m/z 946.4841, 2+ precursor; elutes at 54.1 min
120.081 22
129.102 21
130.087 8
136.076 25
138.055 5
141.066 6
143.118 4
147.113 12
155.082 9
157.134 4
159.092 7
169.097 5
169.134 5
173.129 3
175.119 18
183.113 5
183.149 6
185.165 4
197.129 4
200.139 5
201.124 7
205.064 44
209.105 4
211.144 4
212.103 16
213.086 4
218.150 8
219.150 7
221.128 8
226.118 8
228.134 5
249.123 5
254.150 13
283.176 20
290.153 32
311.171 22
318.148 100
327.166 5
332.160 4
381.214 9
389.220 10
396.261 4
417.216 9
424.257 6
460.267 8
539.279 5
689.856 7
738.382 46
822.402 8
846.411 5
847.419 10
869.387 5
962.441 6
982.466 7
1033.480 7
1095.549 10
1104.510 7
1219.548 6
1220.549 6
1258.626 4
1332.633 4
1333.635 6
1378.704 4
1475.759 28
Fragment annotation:
* 147.113 = y1 +K
* 218.150 = y2 +A
* 381.214 = y3 +Y
* 1378.704 = y12
* 689.856 = y12²⁺
* 1475.759 = y13 +P
* 738.382 = y13²⁺
* 205.064 = b2 +M[+15.9949]G
* 318.148 = b3 +L
* 417.216 = b4 +V
* 129.102 = y1-H2O
* 130.087 = y1-NH3
* 200.139 = y2-H2O
* 201.124 = y2-NH3
* 141.066 = b2-CH4SO
* 254.150 = b3-CH4SO
* 290.153 = a3
* 389.220 = a4
* 155.082 = int(PG)
* 169.134 = int(VP-CO)
* 197.129 = int(VP)
* 136.076 = imm. Y
Top hit: M[+15.9949]GLVPPGTQMEQLLYAK, 90%
Mods: oxidation on M1
Formula: C84H138N20O25S2
Theoretical neutral mass: 1890.9583 Da
Error: -2.5 ppm
Explained intensity: 57%
Organism: Mus musculus
Neutral mass: 1890.954 Da
Residues the ladder does not order: M1-G2, P6-L14

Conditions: Organism(s): Mus musculus. Recorded for this sample: material: kidney mitochondrial membranes; genotype: wild type; health: healthy; time: age 4-5 weeks. The peptides come from proteins digested with trypsin. Fragmentation by HCD; spectra measured on Q Exactive HF.